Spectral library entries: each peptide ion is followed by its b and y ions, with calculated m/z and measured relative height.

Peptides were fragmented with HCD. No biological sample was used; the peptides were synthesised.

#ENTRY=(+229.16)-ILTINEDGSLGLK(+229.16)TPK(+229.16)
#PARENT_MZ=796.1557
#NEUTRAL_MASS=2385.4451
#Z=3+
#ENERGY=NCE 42
m/z, 相対強度, 帰属
343.254, 90, b1
376.276, 31, y1
456.338, 55, b2
466.321, 10, y4++
473.328, 100, y2
522.863, 6, y5++
551.373, 18, y6++
557.386, 53, b3
574.376, 22, y3
607.915, 5, y7++
651.431, 4, y8++
670.470, 20, b4
679.942, 29, y9++
737.456, 6, y10++
784.513, 15, b5
801.977, 2, y11++
858.998, 4, y12++
907.045, 5, b13++
913.556, 5, b6
915.540, 2, y13++
931.634, 9, y4
957.569, 2, b14++
966.064, 3, y14++
1022.606, 2, y15++
1028.583, 12, b7
1044.718, 2, y5
1085.604, 4, b8
1101.740, 7, y6
1172.636, 7, b9
1342.742, 5, b11
1358.877, 2, y9
1455.826, 2, b12

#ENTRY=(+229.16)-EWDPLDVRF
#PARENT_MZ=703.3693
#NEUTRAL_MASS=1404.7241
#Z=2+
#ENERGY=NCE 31
m/z, 相対強度, 帰属
166.086, 1, y1
322.187, 2, y2
359.213, 9, b1
421.256, 89, y3
545.292, 5, b2
620.830, 5, b8++
660.319, 100, b3
746.420, 78, y6
757.372, 3, b4
861.446, 2, y7
870.456, 4, b5
985.483, 87, b6
1047.526, 5, y8
1084.551, 3, b7

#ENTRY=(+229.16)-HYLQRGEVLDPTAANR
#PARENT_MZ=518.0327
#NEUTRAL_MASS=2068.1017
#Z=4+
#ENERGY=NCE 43
m/z, 相対強度, 帰属
175.119, 24, y1
184.118, 2, b1++
265.650, 2, b2++
289.162, 6, y2
315.172, 9, y6++
322.192, 1, b3++
360.199, 25, y3
367.229, 26, b1
371.872, 7, b7+++
386.221, 2, b4++
431.236, 53, y4
464.272, 6, b5++
492.782, 5, b6++
530.292, 11, b2
532.284, 41, y5
557.304, 100, b7++
606.838, 26, b8++
629.337, 26, y6
643.377, 6, b3
663.380, 8, b9++
720.893, 34, b10++
744.363, 2, y7
771.435, 3, b4
1113.600, 2, b7
1212.669, 3, b8

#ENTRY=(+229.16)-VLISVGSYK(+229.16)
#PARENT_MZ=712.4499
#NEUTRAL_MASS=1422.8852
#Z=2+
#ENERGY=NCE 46
m/z, 相対強度, 帰属
329.239, 100, b1
376.276, 18, y1
442.323, 58, b2
539.339, 7, y2
555.407, 17, b3
626.371, 6, y3
642.439, 13, b4
683.393, 11, y4
782.461, 4, y5
798.529, 2, b6
869.493, 7, y6
982.577, 1, y7

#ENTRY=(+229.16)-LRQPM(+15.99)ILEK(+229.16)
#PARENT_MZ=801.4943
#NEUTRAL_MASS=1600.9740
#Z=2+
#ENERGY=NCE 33
m/z, 相対強度, 帰属
343.254, 9, b1
376.276, 100, y1
499.355, 43, b2
505.318, 23, y2
613.860, 11, b8++
618.402, 18, y3
627.414, 23, b3
630.371, 7, y8++
731.486, 9, y4
975.575, 10, y6
984.586, 4, b6
1103.633, 5, y7
1226.713, 15, b8

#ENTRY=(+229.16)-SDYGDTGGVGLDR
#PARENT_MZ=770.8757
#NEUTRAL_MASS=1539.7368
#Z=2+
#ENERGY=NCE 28
m/z, 相対強度, 帰属
175.119, 52, y1
290.146, 2, y2
317.202, 8, b1
432.229, 55, b2
460.251, 4, y4
559.320, 2, y5
595.292, 8, b3
616.341, 3, y6
673.363, 5, y7
767.341, 99, b5
774.410, 100, y8
868.389, 4, b6
889.437, 2, y9
925.410, 4, b7
946.459, 8, y10
982.432, 10, b8
1081.500, 12, b9
1109.522, 32, y11
1138.521, 6, b10
1224.549, 7, y12
1251.605, 2, b11
1366.632, 27, b12

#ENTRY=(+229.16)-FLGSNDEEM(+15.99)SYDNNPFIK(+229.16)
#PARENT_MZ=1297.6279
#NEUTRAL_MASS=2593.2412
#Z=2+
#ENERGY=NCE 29
m/z, 相対強度, 帰属
376.276, 100, y1
377.239, 27, b1
489.360, 28, y2
490.323, 36, b2
547.344, 12, b3
634.376, 11, b4
636.428, 5, y3
733.481, 98, y4
748.419, 13, b5
847.524, 21, y5
863.446, 60, b6
961.567, 61, y6
992.489, 22, b7
1052.970, 1, y16++
1076.594, 19, y7
1109.512, 3, y17++
1121.531, 28, b8
1239.657, 15, y8
1268.567, 11, b9
1326.689, 16, y9
1355.599, 7, b10
1473.724, 8, y10
1518.662, 6, b11
1602.767, 4, y11
1633.689, 20, b12
1731.810, 12, y12
1747.732, 7, b13
1846.837, 2, y13
1861.775, 17, b14
1960.880, 2, y14

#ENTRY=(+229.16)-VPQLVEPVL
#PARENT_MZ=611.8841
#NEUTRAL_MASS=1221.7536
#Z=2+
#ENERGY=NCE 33
m/z, 相対強度, 帰属
132.102, 1, y1
231.170, 14, y2
328.223, 62, y3
329.239, 29, b1
457.266, 5, y4
554.350, 25, b3
667.434, 50, b4
766.502, 35, b5
894.529, 3, y8
895.545, 100, b6
1091.666, 2, b8

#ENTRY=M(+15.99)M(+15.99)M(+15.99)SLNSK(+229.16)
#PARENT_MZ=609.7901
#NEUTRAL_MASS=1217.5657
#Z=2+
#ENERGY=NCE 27
m/z, 相対強度, 帰属
295.078, 39, b2
376.276, 23, y1
442.113, 18, b3
463.308, 45, y2
529.146, 11, b4
577.351, 100, y3
642.230, 11, b5
690.435, 23, y4
756.273, 16, b6
777.467, 51, y5
924.502, 34, y6

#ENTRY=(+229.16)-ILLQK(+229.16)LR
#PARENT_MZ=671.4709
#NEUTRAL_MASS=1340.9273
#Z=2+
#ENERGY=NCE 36
m/z, 相対強度, 帰属
175.119, 100, y1
288.203, 9, y2
343.254, 85, b1
456.338, 40, b2
527.873, 13, b5++
569.422, 22, b3
584.415, 14, b6++
645.461, 16, y3
697.481, 17, b4
773.519, 20, y4
886.604, 40, y5
999.688, 92, y6
1054.739, 15, b5
1167.823, 47, b6

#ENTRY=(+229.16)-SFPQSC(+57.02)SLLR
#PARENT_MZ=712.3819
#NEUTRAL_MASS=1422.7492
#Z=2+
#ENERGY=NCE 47
m/z, 相対強度, 帰属
175.119, 81, y1
288.203, 12, y2
317.202, 100, b1
401.287, 6, y3
464.271, 76, b2
488.319, 7, y4
561.323, 2, b3
648.350, 5, y5
689.382, 14, b4
735.382, 6, y6
776.414, 6, b5
863.440, 3, y7
936.445, 4, b6
960.493, 9, y8
1023.477, 2, b7
1107.562, 1, y9

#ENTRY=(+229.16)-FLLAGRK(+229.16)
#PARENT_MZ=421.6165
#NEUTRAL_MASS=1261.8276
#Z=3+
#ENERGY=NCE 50
m/z, 相対強度, 帰属
376.276, 20, y1
377.239, 100, b1
490.323, 45, b2
603.407, 10, b3
660.435, 1, y4
674.444, 3, b4